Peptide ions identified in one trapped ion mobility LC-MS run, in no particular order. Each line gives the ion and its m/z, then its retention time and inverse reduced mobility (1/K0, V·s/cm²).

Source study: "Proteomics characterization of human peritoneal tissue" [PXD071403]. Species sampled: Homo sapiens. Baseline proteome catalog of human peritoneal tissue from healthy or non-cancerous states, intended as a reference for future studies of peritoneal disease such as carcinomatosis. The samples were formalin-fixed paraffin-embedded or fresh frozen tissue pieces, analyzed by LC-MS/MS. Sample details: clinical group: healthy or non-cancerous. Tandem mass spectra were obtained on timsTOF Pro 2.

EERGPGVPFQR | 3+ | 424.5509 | 17.3 min | 0.714
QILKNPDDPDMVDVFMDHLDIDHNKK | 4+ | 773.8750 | 65.1 min | 0.968
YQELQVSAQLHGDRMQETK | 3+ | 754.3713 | 26.4 min | 0.951
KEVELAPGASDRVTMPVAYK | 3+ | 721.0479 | 34.7 min | 0.886
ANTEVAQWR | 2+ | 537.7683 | 19.5 min | 0.830
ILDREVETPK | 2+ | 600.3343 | 13.1 min | 0.942
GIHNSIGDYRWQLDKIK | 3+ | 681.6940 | 39.6 min | 0.928
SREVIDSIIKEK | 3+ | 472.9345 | 25.1 min | 0.773
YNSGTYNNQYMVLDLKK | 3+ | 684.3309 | 43.2 min | 0.905
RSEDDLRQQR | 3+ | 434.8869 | 4.1 min | 0.750
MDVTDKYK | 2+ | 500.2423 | 9.4 min | 0.823
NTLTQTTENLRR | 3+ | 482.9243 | 19.3 min | 0.765
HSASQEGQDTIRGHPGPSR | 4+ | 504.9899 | 5.7 min | 0.793
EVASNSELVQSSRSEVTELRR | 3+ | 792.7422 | 31.3 min | 0.992
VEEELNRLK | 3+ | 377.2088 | 14.6 min | 0.708
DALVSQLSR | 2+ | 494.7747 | 30.1 min | 0.824
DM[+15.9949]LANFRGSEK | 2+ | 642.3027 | 15.8 min | 0.925
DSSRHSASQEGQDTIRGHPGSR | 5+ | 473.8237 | 5.3 min | 0.796
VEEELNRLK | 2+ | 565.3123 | 14.6 min | 0.905
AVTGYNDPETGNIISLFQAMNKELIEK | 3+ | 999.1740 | 86.0 min | 1.036
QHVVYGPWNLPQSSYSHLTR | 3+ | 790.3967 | 47.9 min | 0.943
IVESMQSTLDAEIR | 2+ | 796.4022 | 49.2 min | 1.031
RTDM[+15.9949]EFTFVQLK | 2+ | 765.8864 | 46.3 min | 1.047
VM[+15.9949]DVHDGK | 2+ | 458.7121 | 1.6 min | 0.792
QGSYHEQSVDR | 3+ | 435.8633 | 4.7 min | 0.775
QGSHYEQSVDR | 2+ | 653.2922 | 5.2 min | 0.904